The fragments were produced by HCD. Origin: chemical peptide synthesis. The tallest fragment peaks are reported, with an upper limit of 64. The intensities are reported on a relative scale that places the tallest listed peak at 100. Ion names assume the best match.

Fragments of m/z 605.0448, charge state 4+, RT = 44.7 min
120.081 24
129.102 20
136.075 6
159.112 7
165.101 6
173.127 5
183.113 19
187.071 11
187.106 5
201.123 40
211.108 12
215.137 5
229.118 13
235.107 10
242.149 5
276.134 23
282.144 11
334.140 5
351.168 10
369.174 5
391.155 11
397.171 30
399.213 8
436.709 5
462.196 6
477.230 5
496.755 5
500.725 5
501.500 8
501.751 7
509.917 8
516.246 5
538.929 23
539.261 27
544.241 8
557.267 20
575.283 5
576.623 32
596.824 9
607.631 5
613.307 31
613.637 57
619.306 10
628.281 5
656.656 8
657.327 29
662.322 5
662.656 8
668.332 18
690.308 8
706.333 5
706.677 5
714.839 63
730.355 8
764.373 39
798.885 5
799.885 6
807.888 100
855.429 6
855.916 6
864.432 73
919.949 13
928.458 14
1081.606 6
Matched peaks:
y3 +HSR	399.213
y5 +ND	628.281
y8 2+ +EKD	500.725
y9 2+ +L	557.267
y11 2+ +SL	657.327
y12 2+ +D	714.839
y13 2+ +V	764.373
y13 3+	509.917
y14 2+ +S	807.888
y14 3+	538.929
y15 2+ +L	864.432
y15 3+	576.623
y16 2+ +Q	928.458
y16 3+	619.306
y17 3+ +F	668.332
y18 3+ +D	706.677
y19 3+ +A	730.355
b2 +EV	229.118
b6	690.308
y12-NH3 2+	706.333
y14-H2O 2+	798.885
y15-H2O 2+	855.429
y15-NH3 2+	855.916
y16-NH3 2+	919.949
b2-H2O	211.108
b3-H2O	282.144
b4-H2O	397.171
b5-H2O	544.241
a2	201.123
internal-SV-CO	159.112
internal-AD	187.071
internal-SV	187.106
internal-QL	242.149
internal-FQ	276.134
internal-ADF	334.140
internal-ADFQ	462.196
imm(F)	120.081
y14 3+ 13C	539.261
Best hit: EVADFQLSVDSLLEKDNDHSR
Conf.: 99%
Next best: none
Explained intensity: 73%; Observed mass: 2416.150 Da; Order not fixed by the main ion series: E1-V2, S11-L12, E14-D16, N17-D18, H19-R21